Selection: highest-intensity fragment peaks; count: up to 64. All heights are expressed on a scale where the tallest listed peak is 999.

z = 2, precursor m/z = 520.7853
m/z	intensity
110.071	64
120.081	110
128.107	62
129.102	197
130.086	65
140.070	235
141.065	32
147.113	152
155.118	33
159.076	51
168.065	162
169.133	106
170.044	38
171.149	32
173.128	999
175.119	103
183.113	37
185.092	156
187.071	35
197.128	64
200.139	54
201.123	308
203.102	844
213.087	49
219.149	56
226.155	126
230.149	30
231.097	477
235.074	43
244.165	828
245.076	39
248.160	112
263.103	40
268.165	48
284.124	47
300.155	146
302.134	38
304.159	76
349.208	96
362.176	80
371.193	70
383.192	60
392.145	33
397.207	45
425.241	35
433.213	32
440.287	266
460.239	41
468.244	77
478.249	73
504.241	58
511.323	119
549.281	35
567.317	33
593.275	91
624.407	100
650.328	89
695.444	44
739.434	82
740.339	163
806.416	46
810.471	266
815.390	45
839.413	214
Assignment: TEADLAPVPK [secure, 99%]
Mods: none
Formula: C46H77N11O16
Calculated monoisotopic mass: 1039.5550 Da
Error: +1.0 ppm
Matched intensity: 47%
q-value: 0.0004
Neutral mass: 1039.556 Da
Fragment matches: y1-18 (129.10), y1-17 (130.09), y1 (147.11), a2 (203.10), b2-18 (213.09), y2-18 (226.16), b2 (231.10), y2 (244.17), APV internal (268.17), b3-18 (284.12), ADL internal (300.16), b3 (302.13), ADLA internal (371.19), DLAP internal (397.21), y4 (440.29), y5 (511.32), y6 (624.41), y7 (739.43), y8 (810.47)

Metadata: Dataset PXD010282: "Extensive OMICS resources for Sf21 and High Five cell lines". Species listed for the study: Spodoptera frugiperda and Trichoplusia ni. Experimental condition: strain: Sf21; material: cells; extract: tryptic peptides, high pH reversed-phase prefractionated; method: MaxQuant Andromeda peak list, HCD FTMS. Digest: trypsin. The software merged each recognised isotope cluster into one peak at charge 1.